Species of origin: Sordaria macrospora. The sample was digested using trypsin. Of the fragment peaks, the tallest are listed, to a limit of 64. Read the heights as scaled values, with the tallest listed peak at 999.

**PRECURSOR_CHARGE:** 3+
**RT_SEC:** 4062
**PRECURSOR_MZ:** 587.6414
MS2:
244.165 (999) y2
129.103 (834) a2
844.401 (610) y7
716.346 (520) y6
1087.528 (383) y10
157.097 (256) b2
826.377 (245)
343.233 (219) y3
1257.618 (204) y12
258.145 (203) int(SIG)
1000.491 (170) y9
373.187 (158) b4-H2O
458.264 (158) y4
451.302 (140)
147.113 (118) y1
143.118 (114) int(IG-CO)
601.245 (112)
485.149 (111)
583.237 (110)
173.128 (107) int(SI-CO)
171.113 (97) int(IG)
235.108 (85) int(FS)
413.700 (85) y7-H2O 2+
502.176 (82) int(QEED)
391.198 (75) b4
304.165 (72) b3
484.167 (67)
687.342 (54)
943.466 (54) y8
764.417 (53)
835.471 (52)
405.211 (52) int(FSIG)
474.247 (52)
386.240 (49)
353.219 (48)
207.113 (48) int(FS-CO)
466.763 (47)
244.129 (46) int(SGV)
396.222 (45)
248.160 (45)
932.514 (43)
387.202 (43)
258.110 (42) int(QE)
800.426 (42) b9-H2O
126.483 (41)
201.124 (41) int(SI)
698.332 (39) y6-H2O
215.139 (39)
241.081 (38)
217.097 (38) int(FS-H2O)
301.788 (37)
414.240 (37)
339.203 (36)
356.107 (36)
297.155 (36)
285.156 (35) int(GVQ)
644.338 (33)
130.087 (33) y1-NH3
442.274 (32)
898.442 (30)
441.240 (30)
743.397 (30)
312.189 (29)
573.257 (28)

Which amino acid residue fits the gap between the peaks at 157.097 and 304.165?
Between the peaks lies a gap of 147.068, matching phenylalanine (F), for which the residue mass is 147.068.

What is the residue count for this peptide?
Residues: 17.

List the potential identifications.
GVFSIGLSGVQEEDVPK
Estimated confidence: 0.99

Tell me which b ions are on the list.
b2, b3 and b4.

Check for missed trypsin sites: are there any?
It has none.

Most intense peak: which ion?
The identity of the m/z 244.165 peak is y2: the last 2 residues (PK), charge 1+.

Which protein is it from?
Presequence protease, mitochondrial (SMACR_03968, A0A8S9A362), residues 374 to 390.